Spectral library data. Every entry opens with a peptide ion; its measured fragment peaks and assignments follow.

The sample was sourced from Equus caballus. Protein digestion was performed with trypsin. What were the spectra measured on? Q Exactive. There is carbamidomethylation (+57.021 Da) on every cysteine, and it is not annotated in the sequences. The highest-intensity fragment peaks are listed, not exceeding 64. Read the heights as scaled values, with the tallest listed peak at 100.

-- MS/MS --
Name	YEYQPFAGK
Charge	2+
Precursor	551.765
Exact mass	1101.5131
m/e;RelativeIntensity;annotation
101.072;3;Imm-Q
102.055;4;Imm-E
119.049;6;
120.081;7;Imm-F
129.102;8;y1-18
130.087;3;y1-17
136.076;100;Imm-Y
147.044;3;
147.113;7;y1
157.134;2;
173.129;3;
177.102;2;
181.097;7;
183.113;3;
185.129;1;
186.124;3;y2-18
201.124;2;
202.086;6;
204.134;9;y2
217.134;8;PF-28 internal
220.097;1;
223.108;1;
231.098;1;
231.113;3;
245.129;9;PF internal
246.182;2;
247.108;4;
249.124;1;
259.107;3;
263.139;1;
265.118;31;a2
275.103;3;b2-18
275.171;14;y3
292.129;6;YQ internal
293.113;14;b2
305.149;2;
306.153;3;
312.156;1;
316.166;9;PFA internal
328.166;1;
334.140;1;
373.187;4;QPF internal
391.198;2;
403.161;2;
422.240;4;y4
427.199;1;
496.242;2;
501.280;2;
519.293;31;y5
629.339;2;
630.324;6;y6-17
810.415;4;y7
939.459;1;y8
Estimated probability: 0.99